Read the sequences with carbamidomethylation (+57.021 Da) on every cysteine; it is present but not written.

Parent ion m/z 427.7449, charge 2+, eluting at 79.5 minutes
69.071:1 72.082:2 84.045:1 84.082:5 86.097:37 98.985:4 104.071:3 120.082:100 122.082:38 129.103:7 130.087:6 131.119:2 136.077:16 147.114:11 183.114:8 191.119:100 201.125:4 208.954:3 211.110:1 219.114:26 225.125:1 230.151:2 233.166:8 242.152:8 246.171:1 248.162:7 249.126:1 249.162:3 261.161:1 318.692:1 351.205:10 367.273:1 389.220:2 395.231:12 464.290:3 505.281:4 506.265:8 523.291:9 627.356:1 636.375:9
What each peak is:
y(1) 147.11
y(4) 523.29
y(5) 636.38
y(5)++ 318.69
b(2) 219.11
y(1)-H2O 129.10
y(1)-NH3 130.09
y(4)-H2O 505.28
y(4)-NH3 506.27
a(2) 191.12
immonium V 72.08
immonium K-NH3 84.08
immonium L/I 86.10
immonium F 120.08
immonium Y 136.08
Hits:
* FAINVYK (confidence 80%)
Precursor neutral mass: 853.475 Da

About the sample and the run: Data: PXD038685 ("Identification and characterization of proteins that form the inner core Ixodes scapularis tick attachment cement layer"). Species in the dataset: Ixodes scapularis and Oryctolagus cuniculus. The sample: extract: urea protein extract, trypsin digest. Protease for the digest: trypsin. Spectrometer: Q Exactive HF.